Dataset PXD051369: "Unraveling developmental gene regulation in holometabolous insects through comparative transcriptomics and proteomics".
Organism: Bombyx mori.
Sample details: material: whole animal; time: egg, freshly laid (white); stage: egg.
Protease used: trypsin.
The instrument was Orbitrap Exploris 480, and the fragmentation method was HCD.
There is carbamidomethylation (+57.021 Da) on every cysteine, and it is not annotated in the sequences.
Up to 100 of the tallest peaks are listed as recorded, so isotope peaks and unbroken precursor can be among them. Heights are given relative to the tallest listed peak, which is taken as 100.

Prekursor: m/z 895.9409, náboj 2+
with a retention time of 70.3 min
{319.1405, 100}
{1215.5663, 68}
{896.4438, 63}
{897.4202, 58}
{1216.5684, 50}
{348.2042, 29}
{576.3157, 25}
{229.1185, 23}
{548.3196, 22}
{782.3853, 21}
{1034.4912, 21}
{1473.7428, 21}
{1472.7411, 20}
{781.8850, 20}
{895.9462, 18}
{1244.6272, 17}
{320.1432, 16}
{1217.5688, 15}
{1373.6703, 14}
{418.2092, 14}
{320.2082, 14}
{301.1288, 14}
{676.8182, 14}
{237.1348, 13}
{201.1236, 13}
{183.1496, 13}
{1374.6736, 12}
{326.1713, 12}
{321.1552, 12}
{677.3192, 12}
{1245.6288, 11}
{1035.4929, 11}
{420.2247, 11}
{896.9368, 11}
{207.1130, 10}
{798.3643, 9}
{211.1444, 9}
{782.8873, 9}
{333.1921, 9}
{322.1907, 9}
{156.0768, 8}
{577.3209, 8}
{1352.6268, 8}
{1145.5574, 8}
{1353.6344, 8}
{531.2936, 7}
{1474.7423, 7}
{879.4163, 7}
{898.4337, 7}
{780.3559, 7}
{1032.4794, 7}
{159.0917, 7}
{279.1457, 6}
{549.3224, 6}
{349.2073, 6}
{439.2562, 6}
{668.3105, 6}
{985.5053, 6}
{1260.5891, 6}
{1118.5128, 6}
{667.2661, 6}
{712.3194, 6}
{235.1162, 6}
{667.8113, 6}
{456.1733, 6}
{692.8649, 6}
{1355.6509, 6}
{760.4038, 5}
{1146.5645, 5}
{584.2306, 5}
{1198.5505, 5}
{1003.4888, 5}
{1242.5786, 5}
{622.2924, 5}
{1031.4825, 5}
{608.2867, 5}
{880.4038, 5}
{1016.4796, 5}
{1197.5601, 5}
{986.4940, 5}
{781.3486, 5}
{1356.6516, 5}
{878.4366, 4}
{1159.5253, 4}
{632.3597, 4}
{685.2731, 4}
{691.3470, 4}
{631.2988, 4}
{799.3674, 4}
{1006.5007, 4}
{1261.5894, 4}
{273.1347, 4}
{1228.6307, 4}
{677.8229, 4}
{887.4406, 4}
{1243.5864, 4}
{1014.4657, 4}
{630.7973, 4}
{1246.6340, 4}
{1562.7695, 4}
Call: VEPLHPDQDQTLVHY
Chance of being right: 0.99
PTMs: none; Monoisotopic mass: 1789.8635 Da; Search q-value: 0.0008; Neutral mass: 1789.867 Da
Assignments:
mz,ion
319.14,y2+
418.21,y3+
531.29,y4+
760.40,y6+
1003.49,y8+
1118.51,y9+
1215.57,y10+
608.29,y10++
1352.63,y11+
676.82,y11++
1562.77,y13+
781.89,y13++
229.12,b2+
326.17,b3+
439.26,b4+
576.32,b5+
1031.48,b9+
1260.59,b11+
630.80,b11++
1373.67,b12+
1472.74,b13+
301.13,y2-H2O+
1197.56,y10-H2O+
1198.55,y10-NH3+
667.81,y11-H2O++
1242.58,b11-H2O+
1355.65,b12-H2O+
201.12,a2+
548.32,a5+
895.95,p++
183.15,internal PL-CO
211.14,internal PL
237.13,internal VH
348.20,internal PLH
456.17,internal PDQD
584.23,internal PDQDQ
320.14,y2+ isotope
349.21,internal PLH isotope
549.32,a5+ isotope
577.32,b5+ isotope
631.30,b11++ isotope
668.31,y11-H2O++ isotope
677.32,y11++ isotope
677.82,y11++ 2nd isotope
782.39,y13++ isotope
782.89,y13++ 2nd isotope
1216.57,y10+ isotope
1217.57,y10+ 2nd isotope
1243.59,b11-H2O+ isotope
1261.59,b11+ isotope
1353.63,y11+ isotope
1356.65,b12-H2O+ isotope
1374.67,b12+ isotope
1473.74,b13+ isotope
1474.74,b13+ 2nd isotope